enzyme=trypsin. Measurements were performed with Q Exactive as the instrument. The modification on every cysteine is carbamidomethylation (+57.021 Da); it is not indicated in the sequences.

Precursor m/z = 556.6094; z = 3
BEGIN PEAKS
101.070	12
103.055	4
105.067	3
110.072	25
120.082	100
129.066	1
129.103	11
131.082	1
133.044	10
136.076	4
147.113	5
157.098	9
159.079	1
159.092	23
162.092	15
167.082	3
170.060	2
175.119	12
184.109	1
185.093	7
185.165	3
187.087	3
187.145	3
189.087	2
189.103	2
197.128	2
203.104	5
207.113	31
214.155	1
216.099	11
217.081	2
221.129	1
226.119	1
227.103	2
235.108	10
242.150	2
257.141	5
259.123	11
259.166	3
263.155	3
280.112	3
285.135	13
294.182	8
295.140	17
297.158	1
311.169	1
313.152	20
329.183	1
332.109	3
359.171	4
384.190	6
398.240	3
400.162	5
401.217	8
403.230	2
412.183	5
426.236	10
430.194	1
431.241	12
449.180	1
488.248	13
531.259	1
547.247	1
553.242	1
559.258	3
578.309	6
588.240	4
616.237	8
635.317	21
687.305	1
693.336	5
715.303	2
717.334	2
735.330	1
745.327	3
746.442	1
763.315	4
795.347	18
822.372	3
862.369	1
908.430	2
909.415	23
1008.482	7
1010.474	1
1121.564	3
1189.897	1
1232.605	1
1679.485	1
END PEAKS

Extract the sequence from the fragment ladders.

The precursor sits at m/z 556.6094 with charge 3+, so the neutral mass is 1666.806 Da.

y ladder as read from the C-terminus, with water plus a proton (19.018) as the base:
y1 147.113: +128.095 = K
y2 294.182: +147.069 = F
y3 431.241: +137.059 = H
y4 578.309: +147.068 = F
y5 693.336: +115.027 = D
y6 822.372: +129.036 = E
y7 909.415: +87.043 = S
y8 1008.482: +99.067 = V
y9 1121.564: +113.082 = L/I
MH+ exceeds the last y ion by 546.25, corresponding to residues not identified by this step

b fragments, read from the N-terminus, starting with one proton (1.007):
b2 235.108: +234.101 = maybe A + Y, or F + S, or H + P; order not shown
b? 547.247: +312.139 = residues not identified by this step

Putting the steps together: <234.101><312.139>LVSEDFHFK. This is not a full sequence. Leu and Ile weigh the same, so both are written L.

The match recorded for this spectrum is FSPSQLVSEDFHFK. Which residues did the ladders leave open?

- FS: calculated 234.100, observed 234.101
- PSQ: calculated 312.143, observed 312.139
The whole peptide comes to 1666.799 Da, against 1666.806 measured.

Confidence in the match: 99%
Interpreted peaks: 101.070 immonium Q, 110.072 immonium H, 120.082 immonium F, 129.103 y1-H2O+, 147.113 y1+, 207.113 a2+, 235.108 b2+, 294.182 y2+, 295.140 int. PSQ-H2O, 311.169 int. SQL-H2O, 313.152 int. PSQ, 329.183 int. SQL, 332.109 int. SED, 400.162 int. DFH, 426.236 int. PSQL, 431.241 y3+, 547.247 b5+, 578.309 y4+, 693.336 y5+, 822.372 y6+, 909.415 y7+, 1008.482 y8+, 1121.564 y9+, 1232.605 y10-NH3+
Likely also present: EGKDFWLCFSPER, 3+, precursor 557.59. Ions: 175.119 y1+, 401.217 y3+, 430.194 b4+, 488.248 y4+, 635.317 y5+, 795.347 y6+, 908.430 y7+